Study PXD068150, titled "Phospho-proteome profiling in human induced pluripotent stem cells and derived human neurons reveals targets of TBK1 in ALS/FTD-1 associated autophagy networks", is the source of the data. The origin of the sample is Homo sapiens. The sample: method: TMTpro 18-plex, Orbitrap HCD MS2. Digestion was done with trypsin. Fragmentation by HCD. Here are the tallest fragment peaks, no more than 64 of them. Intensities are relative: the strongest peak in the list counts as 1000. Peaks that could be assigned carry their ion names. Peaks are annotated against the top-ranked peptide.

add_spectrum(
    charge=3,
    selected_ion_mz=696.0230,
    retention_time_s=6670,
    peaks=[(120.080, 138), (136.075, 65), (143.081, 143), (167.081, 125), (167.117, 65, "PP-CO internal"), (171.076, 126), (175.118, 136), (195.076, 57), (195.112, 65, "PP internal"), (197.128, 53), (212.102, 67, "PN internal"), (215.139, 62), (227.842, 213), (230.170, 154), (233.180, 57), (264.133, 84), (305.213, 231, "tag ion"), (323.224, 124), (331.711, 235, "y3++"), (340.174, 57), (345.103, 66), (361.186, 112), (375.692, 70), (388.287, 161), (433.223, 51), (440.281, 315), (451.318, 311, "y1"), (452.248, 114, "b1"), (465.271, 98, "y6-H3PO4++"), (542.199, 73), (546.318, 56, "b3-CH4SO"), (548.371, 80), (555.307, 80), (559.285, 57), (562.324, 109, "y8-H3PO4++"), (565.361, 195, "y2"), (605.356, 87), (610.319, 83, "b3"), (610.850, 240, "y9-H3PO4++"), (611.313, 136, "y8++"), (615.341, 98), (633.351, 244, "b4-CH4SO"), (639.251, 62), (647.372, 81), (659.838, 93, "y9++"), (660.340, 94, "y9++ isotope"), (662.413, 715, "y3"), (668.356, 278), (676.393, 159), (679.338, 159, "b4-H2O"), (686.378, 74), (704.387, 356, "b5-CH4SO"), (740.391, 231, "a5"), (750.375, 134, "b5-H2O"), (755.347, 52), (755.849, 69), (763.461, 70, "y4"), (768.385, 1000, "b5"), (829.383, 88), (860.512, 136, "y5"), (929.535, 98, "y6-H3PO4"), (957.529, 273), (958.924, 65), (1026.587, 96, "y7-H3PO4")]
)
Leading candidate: [TMTpro]-M[Oxidation]TGSAPPPS[Phospho]PTPNK[TMTpro]
Assignment confidence: very strong, 99%
Error: +0.4 ppm; Share of listed intensity explained: 57%; Cleavages seen: 9 of 13; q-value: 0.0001; Observed mass: 2085.047 Da; Order taken from the database: T2-G3, S4-A5, P7-S9